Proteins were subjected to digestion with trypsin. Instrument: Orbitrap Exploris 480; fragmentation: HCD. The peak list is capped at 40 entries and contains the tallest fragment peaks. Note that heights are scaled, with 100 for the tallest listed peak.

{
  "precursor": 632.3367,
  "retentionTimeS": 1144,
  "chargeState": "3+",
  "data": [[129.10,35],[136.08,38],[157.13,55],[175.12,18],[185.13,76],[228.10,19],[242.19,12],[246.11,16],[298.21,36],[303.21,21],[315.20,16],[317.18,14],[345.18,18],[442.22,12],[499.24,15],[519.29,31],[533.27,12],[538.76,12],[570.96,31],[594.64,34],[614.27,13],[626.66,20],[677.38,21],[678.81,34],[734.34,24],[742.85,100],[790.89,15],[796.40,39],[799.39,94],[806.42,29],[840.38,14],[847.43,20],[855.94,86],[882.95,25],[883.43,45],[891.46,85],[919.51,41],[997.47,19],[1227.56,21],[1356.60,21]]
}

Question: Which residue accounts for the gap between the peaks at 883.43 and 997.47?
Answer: The spacing of 114.04 matches asparagine (N), whose residue mass is 114.04.

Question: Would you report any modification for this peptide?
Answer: Nope.

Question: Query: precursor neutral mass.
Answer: The expression (m/z − 1.00728) × 3 evaluates to 1893.988 Da.

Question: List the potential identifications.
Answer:
- IAILKETENSYNSEKR, probability 0.99

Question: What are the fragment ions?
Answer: immonium Y = 136.08 | a2 = 157.13 | y1 = 175.12 | b2 = 185.13 | LK internal = 242.19 | b3 = 298.21 | y2 = 303.21 | y7++ = 442.22 | y8++ = 499.24 | y4 = 519.29 | y13+++ = 533.27 | y14+++ = 570.96 | y15+++ = 594.64 | precursor-NH3+++ = 626.66 | y11++ = 678.81 | y12-NH3++ = 734.34 | y12++ = 742.85 | y13-NH3++ = 790.89 | y6 = 796.40 | y13++ = 799.39 | y14-NH3++ = 847.43 | y14++ = 855.94 | y15-NH3++ = 882.95 | y7 = 883.43 | y15++ = 891.46 | y8 = 997.47 | y10 = 1227.56 | y11 = 1356.60
Likely interfering peptide: SSAVIEGTVSVSK, 2+, precursor 632.35. Ions: b3 = 246.11 | b4 = 345.18 | y7 = 677.38 | y8 = 806.42 | y9 = 919.51